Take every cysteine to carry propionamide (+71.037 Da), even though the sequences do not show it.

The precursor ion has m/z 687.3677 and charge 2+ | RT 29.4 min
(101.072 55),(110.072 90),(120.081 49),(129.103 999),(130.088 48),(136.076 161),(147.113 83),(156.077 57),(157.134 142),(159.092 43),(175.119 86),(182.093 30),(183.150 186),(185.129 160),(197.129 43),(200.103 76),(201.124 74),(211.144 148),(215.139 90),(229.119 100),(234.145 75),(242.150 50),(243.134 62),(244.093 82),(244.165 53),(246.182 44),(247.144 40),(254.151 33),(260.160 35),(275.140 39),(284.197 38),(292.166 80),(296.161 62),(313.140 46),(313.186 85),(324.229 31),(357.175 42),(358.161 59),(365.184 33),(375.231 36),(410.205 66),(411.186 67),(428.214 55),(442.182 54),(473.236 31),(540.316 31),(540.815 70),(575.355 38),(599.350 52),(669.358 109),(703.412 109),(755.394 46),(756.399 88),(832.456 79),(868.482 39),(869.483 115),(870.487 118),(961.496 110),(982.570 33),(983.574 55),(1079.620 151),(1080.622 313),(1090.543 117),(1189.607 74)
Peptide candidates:
1. AIVEEEGATVLSR (secure, 99%)
Modified residues: none; Elemental formula: C58H100N16O22; Theoretical neutral mass: 1372.7198 Da; Explained intensity: 17%; Bond coverage: 8 of 12; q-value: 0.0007; Termini: one end was not made by the enzyme
Annotated peaks: 185.129 (b2); 157.134 (a2); 1090.543 (y10); 961.496 (y9); 703.412 (y7); 175.119 (y1); 832.456 (y8); 1189.607 (y11); 284.197 (b3); 575.355 (y5); 375.231 (y3)

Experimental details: The sample was digested using trypsin. Data acquired on Q Exactive.